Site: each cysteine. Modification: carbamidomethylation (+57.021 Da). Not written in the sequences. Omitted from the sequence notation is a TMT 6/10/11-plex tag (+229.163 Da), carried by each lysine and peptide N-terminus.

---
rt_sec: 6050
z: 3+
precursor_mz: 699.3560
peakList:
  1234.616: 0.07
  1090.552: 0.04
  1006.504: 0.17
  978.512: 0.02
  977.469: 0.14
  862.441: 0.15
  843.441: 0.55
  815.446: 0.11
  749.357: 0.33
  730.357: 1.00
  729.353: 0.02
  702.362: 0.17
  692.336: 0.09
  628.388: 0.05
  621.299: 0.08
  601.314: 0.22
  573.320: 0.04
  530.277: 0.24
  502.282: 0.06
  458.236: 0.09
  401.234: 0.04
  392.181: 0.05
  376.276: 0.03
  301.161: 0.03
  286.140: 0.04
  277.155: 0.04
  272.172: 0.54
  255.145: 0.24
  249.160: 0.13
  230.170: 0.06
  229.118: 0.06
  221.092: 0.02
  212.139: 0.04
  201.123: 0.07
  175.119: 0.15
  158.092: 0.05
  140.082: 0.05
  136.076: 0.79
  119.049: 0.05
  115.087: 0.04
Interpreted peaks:
175.119,y1 +R
272.172,y2 +P
458.236,y4 +GE
621.299,y5 +Y
692.336,y6 +A
749.357,y7 +G
862.441,y8 +I
977.469,y9 +D
1090.552,y10 +I
401.234,b2 +GN
530.277,b3 +E
601.314,b4 +A
730.357,b5 +E
843.441,b6 +L
1006.504,b7 +Y
1234.616,b9 +ID
158.092,y1-NH3
255.145,y2-NH3
502.282,a3
573.320,a4
702.362,a5
815.446,a6
978.512,a7
201.123,internal-ID-CO
221.092,internal-YG
229.118,internal-ID
249.160,internal-LY-CO
277.155,internal-LY
286.140,internal-DIG
392.181,internal-YID
136.076,imm(Y)
230.170,intact tag
Proposed sequence: GNEAELYIDIGAYGEPR
Chance of being right: 99%
Chemical formula: C90[13C]4H143N22[15N]O31; Monoisotopic mass: 2095.0425 Da; Error: +1.8 ppm; Share of listed intensity explained: 95%; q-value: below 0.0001; Protein match: Delta(24)-sterol reductase (DHCR24, Q15392); Protein's organism: Homo sapiens

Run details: The material is from Homo sapiens. Sample conditions: run type: fraction series; material: cells; fraction: 2. Digest: trypsin. Instrument = Q Exactive HF; fragmentation = HCD.